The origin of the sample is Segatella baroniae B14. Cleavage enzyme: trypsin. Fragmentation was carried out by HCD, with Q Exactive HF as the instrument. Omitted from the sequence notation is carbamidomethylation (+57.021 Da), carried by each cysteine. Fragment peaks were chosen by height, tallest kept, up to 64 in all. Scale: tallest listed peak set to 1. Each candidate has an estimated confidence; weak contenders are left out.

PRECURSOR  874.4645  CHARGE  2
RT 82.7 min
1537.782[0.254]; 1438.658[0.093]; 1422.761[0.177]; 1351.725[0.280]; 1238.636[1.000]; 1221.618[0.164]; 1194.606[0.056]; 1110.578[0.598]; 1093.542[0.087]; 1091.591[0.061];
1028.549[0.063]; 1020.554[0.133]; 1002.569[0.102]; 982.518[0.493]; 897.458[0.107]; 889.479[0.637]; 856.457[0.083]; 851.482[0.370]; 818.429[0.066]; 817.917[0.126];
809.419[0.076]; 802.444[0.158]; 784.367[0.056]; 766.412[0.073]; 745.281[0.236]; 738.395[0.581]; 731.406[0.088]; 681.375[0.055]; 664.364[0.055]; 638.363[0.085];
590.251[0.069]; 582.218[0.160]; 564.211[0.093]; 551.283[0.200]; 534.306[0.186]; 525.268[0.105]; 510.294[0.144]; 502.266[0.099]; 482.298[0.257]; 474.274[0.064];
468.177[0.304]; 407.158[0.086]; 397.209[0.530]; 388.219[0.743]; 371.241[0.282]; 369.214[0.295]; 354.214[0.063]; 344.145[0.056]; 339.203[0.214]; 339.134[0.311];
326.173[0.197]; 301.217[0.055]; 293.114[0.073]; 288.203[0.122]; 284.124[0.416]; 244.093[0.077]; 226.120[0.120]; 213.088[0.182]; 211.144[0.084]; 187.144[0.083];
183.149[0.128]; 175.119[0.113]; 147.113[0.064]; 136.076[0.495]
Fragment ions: 136.08 is imm. Y | 175.12 is y1 | 183.15 is a2 | 211.14 is b2 | 213.09 is int(PD) | 284.12 is int(PDA) | 326.17 is b3 | 354.21 is y3-NH3 | 369.21 is a4 | 371.24 is y3 | 397.21 is b4 | 482.30 is a5 | 510.29 is b5 | 525.27 is int(PDAIQ) | 534.31 is y4 | 681.38 is y5 | 738.40 is y6 | 766.41 is b7 | 809.42 is y14-NH3++ | 817.92 is y14++ | 851.48 is y7 | 897.46 is b8 | 982.52 is y8 | 1093.54 is y9-NH3 | 1110.58 is y9 | 1221.62 is y10-NH3 | 1238.64 is y10 | 1351.73 is y11 | 1422.76 is y12 | 1537.78 is y13
Proposed peptide: LPDAIQQMIGFYPVR [99%]
Mods: none | Theoretical neutral mass: 1746.9127 Da | Explained intensity: 61% | Bond coverage: 13 of 14 | Source protein: Outer membrane protein beta-barrel domain-containing protein (PBR_2786, D8DZ73) | Organism: Segatella baroniae | Neutral mass: 1746.914 Da | Order not shown by the fragments: P13-V14